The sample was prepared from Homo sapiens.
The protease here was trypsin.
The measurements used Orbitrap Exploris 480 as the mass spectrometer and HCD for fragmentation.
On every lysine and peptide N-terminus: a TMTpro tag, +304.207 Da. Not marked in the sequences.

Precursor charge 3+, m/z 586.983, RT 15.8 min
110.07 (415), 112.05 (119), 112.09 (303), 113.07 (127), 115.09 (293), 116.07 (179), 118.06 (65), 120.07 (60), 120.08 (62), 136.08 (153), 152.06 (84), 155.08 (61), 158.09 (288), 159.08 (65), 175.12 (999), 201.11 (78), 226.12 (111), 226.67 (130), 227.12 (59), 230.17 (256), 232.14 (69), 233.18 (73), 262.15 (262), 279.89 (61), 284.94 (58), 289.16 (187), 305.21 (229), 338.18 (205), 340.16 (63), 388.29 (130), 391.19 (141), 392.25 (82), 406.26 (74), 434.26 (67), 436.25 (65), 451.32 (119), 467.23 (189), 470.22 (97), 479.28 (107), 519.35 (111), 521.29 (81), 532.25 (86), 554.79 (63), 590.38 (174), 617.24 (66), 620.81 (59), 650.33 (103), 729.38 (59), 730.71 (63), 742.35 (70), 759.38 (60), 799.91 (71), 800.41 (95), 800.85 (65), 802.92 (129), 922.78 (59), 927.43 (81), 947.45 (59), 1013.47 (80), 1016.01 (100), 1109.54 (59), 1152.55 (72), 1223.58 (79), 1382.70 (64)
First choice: TIAPQNAPRDESR
Chance of being right: 99%
Could also be: none in contention
PTMs: only the fixed ones
Monoisotopic mass: 1757.9345 Da
Intensity explained: 37%
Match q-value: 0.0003
Explained peaks:
mz,ion
175.12,y1
262.15,y2
391.19,y3
759.38,y6
620.81,y11^2+
406.26,b1
519.35,b2
590.38,b3
158.09,y1-NH3
742.35,y6-NH3
927.43,y8-NH3
1152.55,y10-NH3
1223.58,y11-NH3
340.16,int(PQN)
112.09,imm R-NH3
305.21,tag ion